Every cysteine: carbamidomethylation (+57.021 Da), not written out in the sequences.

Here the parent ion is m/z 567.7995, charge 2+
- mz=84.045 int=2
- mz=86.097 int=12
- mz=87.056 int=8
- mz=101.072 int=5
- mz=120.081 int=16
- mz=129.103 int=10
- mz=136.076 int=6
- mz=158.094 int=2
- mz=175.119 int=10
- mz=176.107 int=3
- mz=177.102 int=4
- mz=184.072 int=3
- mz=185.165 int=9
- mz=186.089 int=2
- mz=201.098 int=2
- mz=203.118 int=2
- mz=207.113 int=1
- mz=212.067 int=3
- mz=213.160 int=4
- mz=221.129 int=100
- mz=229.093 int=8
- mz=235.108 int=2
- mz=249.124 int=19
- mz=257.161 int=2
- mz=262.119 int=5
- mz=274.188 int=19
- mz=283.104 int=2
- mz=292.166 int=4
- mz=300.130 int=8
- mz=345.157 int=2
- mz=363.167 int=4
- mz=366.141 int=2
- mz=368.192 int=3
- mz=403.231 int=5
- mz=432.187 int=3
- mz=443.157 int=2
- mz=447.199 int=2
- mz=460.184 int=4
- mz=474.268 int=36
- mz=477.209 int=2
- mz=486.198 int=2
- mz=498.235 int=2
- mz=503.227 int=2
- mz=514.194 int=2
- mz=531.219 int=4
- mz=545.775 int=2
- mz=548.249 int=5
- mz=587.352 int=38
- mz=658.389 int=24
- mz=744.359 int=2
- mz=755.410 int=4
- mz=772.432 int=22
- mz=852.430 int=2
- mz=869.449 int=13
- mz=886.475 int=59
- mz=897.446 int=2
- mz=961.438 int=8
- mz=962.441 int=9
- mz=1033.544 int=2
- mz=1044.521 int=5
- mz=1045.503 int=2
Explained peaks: 175.119 (y1); 274.188 (y2); 403.231 (y3); 474.268 (y4); 587.352 (y5); 658.389 (y6); 772.432 (y7); 886.475 (y8); 1033.544 (y9); 249.124 (b2); 363.167 (b3); 477.209 (b4); 548.249 (b5); 158.094 (y1-NH3); 257.161 (y2-NH3); 755.410 (y7-NH3); 869.449 (y8-NH3); 345.157 (b3-H2O); 460.184 (b4-NH3); 531.219 (b5-NH3); 221.129 (a2); 186.089 (int(NA)); 201.098 (int(NN-CO)); 229.093 (int(NN)); 262.119 (int(FN)); 300.130 (int(NNA)); 447.199 (int(FNNA)); 84.045 (Imm-E-H2O); 86.097 (Imm-L/I); 87.056 (Imm-N); 120.081 (Imm-F)
Sequence: TFNNAIAEVR, very high
Modifications: none; Elemental formula: C49H79N15O16; Monoisotopic mass: 1133.5829 Da; Matched intensity: 81%; Bond coverage: 9 of 9; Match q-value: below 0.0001; Protein: Bifunctional protein PutA (putA, A0A6L9JJ78); Residues: 739-748; Species: Photorhabdus laumondii; Measured neutral mass: 1133.584 Da

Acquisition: Taxon: Photorhabdus laumondii. Cleavage enzyme: trypsin. Which instrument? Q Exactive.